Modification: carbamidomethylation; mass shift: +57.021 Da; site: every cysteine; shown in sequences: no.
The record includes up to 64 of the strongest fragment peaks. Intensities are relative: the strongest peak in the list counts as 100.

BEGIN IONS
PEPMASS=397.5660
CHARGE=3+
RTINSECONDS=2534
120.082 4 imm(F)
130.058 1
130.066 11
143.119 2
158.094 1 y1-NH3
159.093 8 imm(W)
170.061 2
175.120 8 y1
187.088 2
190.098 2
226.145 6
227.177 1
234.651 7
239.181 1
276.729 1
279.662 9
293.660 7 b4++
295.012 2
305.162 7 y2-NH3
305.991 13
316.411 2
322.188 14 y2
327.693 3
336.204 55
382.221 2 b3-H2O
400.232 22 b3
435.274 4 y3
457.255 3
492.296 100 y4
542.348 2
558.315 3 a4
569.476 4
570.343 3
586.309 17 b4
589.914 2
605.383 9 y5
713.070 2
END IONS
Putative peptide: RKDWIGIFR
Probability: 99%
Modifications: none; Formula: C56H87N17O12; Bonds covered: 6 of 8; From protein: Calcium-binding and coiled-coil domain-containing protein 2 (CALCOCO2, Q13137)

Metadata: The sample derives from Homo sapiens. Enzyme: trypsin. Fragmentation = HCD.